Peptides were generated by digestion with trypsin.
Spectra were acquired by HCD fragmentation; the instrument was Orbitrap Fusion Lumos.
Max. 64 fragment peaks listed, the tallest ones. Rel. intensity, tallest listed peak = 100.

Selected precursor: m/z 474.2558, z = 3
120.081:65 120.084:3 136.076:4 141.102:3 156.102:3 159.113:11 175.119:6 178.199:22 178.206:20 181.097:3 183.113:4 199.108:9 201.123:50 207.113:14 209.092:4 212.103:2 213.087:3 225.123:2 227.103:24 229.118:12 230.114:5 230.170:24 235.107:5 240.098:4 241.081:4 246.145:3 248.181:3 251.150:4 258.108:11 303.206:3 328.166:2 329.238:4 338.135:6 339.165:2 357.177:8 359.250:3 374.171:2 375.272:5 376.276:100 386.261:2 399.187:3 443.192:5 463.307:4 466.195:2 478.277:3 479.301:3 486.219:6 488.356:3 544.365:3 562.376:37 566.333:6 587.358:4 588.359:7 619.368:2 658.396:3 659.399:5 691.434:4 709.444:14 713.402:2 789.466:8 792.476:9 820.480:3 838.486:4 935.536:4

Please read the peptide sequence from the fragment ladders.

Since the precursor at m/z 474.2558 has charge 3+, its neutral mass is 1419.746 Da.

y series, read from the C-terminus, starting from water plus a proton (19.018):
y1 376.276: +357.258 = K(+229.16)
y3 562.376: +186.100 = a gap that fits S + V (order open)
y4 709.444: +147.068 = F
y5 838.486: +129.042 = E
y6 935.536: +97.050 = P
Between the last y ion and the whole peptide (MH+): 485.22 = residues not identified by this step

b ions in order from the N-terminus, measured from a proton (1.007):
b2 229.118: +228.111 = a gap that fits D + L/I, or E + V, or M + P (order open)
b3 357.177: +128.059 = Q
b4 486.219: +129.042 = E

What the steps support is <228.111>QEPEF<186.100>K(+229.16); they leave the rest open.

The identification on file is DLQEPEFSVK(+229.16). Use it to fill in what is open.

The gap of 228.111 is DL, calculated 228.111.
The gap of 186.100 is SV, calculated 186.100.
Total: 1419.745 Da calculated, 1419.746 Da from the precursor.

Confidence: very high, 99%
Assignments:
* 120.081 = imm. F
* 199.108 = int. EP-CO
* 201.123 = a(2)
* 207.113 = int. FS-CO
* 209.092 = int. EP-H2O
* 227.103 = int. EP
* 229.118 = b(2)
* 230.114 = int. QE-CO
* 230.170 = tag ion
* 235.107 = int. FS
* 240.098 = int. QE-H2O
* 258.108 = int. QE
* 339.165 = b(3)-H2O
* 357.177 = b(3)
* 359.250 = y(1)-NH3
* 374.171 = int. PEF
* 376.276 = y(1)
* 486.219 = b(4)
* 544.365 = y(3)-H2O
* 562.376 = y(3)
* 691.434 = y(4)-H2O
* 709.444 = y(4)
* 820.480 = y(5)-H2O
* 838.486 = y(5)
* 935.536 = y(6)